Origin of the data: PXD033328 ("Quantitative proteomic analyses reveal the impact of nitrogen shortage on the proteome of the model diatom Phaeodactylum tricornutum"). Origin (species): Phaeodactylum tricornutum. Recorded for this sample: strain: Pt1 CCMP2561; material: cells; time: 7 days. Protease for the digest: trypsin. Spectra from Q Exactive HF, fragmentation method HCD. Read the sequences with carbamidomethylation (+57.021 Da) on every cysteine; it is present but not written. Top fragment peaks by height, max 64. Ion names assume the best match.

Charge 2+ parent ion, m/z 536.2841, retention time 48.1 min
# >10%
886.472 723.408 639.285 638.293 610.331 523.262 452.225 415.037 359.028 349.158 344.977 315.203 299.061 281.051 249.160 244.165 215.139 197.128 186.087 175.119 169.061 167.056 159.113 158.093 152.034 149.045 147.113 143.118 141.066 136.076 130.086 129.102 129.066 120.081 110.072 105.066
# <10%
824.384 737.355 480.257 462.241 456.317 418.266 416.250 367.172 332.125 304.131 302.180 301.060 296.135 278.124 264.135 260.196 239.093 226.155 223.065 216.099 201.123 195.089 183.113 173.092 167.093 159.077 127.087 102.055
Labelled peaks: [(110.07, "H immonium"), (129.10, "y1-H2O"), (130.09, "y1-NH3"), (136.08, "Y immonium"), (147.11, "y1"), (158.09, "a2"), (169.06, "b2-NH3"), (186.09, "b2"), (226.16, "y2-H2O"), (244.17, "y2"), (278.12, "int GHT-H2O"), (296.14, "int GHT"), (315.20, "y3"), (332.13, "b3-NH3"), (367.17, "int GHTA"), (416.25, "y4"), (610.33, "y6"), (639.29, "b6-NH3"), (723.41, "y7"), (886.47, "y8")]
Candidate peptides: {"GQYIGHTAPK": "firm, 99%"}
Molecular formula: C48H74N14O14
Cleavages seen: 7 of 9
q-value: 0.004
Source protein: Rubisco expression protein (cbbX, A0A6B9XT36)
Protein positions: 107-116
Measured neutral mass: 1070.554 Da
Peptide ends: one end was not made by the enzyme